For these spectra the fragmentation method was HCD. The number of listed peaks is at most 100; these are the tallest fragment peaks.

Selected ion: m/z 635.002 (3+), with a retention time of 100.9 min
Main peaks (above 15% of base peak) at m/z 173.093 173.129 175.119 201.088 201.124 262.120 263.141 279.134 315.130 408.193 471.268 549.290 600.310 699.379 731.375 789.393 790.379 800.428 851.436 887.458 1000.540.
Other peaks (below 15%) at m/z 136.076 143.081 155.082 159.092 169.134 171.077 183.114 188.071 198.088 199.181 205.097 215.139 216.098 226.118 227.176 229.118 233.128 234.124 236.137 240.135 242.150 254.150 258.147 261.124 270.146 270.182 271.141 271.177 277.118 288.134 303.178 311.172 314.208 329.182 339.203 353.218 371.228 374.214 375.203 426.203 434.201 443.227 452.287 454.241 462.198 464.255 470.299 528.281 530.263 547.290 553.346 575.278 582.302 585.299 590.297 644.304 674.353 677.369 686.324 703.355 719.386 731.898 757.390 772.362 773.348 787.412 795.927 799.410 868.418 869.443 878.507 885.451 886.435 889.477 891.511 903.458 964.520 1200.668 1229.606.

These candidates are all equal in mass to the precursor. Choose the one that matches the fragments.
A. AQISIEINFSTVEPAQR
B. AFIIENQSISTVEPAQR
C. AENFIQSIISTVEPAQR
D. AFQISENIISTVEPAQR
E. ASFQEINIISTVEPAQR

C.

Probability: 0.99
Explained peaks: 175.12: y1, 303.18: y2, 374.21: y3, 471.27: y4, 236.14: y4²⁺, 600.31: y5, 699.38: y6, 800.43: y7, 887.46: y8, 1000.54: y9, 1200.67: y11, 201.09: b2, 315.13: b3, 462.20: b4, 575.28: b5, 790.38: b7, 903.46: b8, 454.24: y4-NH3, 582.30: y5-H2O, 869.44: y8-H2O, 772.36: b7-H2O, 773.35: b7-NH3, 885.45: b8-H2O, 886.44: b8-NH3, 173.09: a2, 434.20: a4, 547.29: a5, 173.13: internal-SI-CO, 183.11: internal-SI-H2O, 198.09: internal-QS-H2O, 199.18: internal-II-CO, 201.12: internal-SI, 216.10: internal-QS, 227.18: internal-II, 229.12: internal-VE, 234.12: internal-NF-CO, 242.15: internal-IQ, 262.12: internal-NF, 311.17: internal-IQS-H2O, 314.21: internal-SII, 329.18: internal-IQS, 375.20: internal-NFI